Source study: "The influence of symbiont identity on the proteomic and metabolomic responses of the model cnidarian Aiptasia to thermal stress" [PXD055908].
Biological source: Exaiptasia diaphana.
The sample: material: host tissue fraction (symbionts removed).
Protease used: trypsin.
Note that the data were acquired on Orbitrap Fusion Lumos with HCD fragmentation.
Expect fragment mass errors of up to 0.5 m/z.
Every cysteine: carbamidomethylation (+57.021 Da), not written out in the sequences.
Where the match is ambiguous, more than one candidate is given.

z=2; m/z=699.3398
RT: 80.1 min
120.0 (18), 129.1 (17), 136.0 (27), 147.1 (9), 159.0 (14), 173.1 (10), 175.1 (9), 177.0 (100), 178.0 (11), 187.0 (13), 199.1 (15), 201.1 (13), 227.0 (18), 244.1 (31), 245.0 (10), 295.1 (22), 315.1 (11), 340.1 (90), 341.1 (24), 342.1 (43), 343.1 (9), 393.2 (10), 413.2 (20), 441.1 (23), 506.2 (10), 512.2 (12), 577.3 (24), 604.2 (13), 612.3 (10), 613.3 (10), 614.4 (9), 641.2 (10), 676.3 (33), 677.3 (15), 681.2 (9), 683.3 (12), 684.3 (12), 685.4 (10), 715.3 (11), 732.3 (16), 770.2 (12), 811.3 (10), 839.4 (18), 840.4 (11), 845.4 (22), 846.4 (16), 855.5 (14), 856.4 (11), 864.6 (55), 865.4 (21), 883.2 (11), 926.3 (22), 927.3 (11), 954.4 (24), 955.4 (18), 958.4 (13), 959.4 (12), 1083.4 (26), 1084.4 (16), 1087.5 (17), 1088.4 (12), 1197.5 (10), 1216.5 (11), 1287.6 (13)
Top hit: DAGAEDYVALFAR
How sure: 99%
Other possibilities: nothing close
Modifications: none
Error: +2.0 ppm
Order not shown by the fragments: D1-A2, F11-A12
Peak annotations: immonium F at 120.0; immonium Y at 136.0; a2 at 159.0; y1 at 175.1; b2 at 187.0; b3 at 244.1; b4 at 315.1; y3 at 393.2; y4 at 506.2; y5 at 577.3; y6 at 676.3; y6 M+1 at 677.3; y7 at 839.4; y7 M+1 at 840.4; y8 at 954.4; y8 M+1 at 955.4; y9 at 1083.4; y9 M+1 at 1084.4